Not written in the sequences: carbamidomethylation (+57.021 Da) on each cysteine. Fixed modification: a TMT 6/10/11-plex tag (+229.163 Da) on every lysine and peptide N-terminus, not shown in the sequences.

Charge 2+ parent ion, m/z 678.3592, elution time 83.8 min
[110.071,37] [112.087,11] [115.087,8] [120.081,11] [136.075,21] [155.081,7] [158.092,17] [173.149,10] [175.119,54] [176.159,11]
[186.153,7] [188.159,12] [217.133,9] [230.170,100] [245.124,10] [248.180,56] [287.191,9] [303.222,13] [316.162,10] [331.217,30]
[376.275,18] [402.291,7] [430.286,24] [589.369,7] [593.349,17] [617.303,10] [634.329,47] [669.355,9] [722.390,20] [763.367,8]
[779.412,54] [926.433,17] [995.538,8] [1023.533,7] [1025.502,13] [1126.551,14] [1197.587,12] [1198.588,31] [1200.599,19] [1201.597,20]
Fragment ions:
175.12	y1 +R
634.33	y6
763.37	y7 +E
926.43	y8 +Y
1025.50	y9 +V
331.22	b1 +T
430.29	b2 +V
593.35	b3 +Y
722.39	b4 +E
779.41	b5 +G
1023.53	b7 +PF
158.09	y1-NH3
245.12	y2-NH3
316.16	y3-NH3
617.30	y6-NH3
303.22	a1
402.29	a2
995.54	a7
669.36	prec-H2O²⁺
155.08	internal GP
112.09	immonium R-NH3
120.08	immonium F
136.08	immonium Y
230.17	tag ion
Likeliest peptide: TVYEGPFASR (confidence 0.99)
Modified residues: only the fixed ones | Calculated monoisotopic mass: 1354.7084 Da | Mass error: -3.4 ppm | Share of listed intensity explained: 65% | Backbone bonds with an ion: 7 of 9 | From protein: Inhibitor of nuclear factor kappa-B kinase subunit alpha (Chuk, Q60680) | Protein positions: 392-401 | Taxon: Mus musculus

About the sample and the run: The sample was prepared from Mus musculus. Recorded for this sample: material: primary lung fibroblasts; tmt channels: control, hypoosmotic, hyperosmotic, low temperature, high temperature (duplicates) mixed in one run. Peptides were produced with trypsin as the protease. Fragmentation: HCD; instrument: Q Exactive.